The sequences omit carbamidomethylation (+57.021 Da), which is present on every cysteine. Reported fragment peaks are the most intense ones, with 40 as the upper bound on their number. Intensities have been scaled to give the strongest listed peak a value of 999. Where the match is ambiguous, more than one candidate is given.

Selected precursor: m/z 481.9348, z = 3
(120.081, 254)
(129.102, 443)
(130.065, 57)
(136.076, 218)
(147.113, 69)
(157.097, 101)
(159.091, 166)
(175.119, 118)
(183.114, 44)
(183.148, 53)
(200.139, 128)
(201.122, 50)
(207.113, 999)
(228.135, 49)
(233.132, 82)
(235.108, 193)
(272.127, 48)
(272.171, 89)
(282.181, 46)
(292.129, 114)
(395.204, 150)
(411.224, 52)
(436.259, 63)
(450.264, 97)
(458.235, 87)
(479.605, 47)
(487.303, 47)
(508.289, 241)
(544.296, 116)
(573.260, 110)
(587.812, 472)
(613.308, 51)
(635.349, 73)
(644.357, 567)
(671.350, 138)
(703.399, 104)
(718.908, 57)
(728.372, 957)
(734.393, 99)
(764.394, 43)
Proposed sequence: GVLSTDRIDQLAR
Confidence in the match: very strong
Also possible: nothing close
PTMs: none
Molecular formula: C60H106N20O21
Theoretical neutral mass: 1442.7841 Da
Precursor mass error: -1.1 ppm
Share of listed intensity explained: 29%
Bonds covered: 6 of 12
Measured neutral mass: 1442.783 Da
Order not shown by the fragments: G1-V2, T5-D6, R7-D9, Q10-A12
Fragment ions:
y(1): 175.12
y(4): 487.30
y(7)^2: 436.26
y(9)^2: 544.30
y(10)^2: 587.81
y(11)^2: 644.36
b(2): 157.10
b(12)^2: 635.35
a(2): 129.10
Likely interfering peptide: SFGYIYGR (2+, m/z 481.74): b(2) 235.11, b(3) 292.13, y(3) 395.20, y(4) 508.29, y(5) 671.35, y(6) 728.37

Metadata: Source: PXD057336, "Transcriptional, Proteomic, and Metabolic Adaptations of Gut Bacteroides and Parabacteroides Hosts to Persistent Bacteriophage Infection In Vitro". The proteins were cleaved with trypsin. MS2 spectra: HCD, acquired on Orbitrap Exploris 480.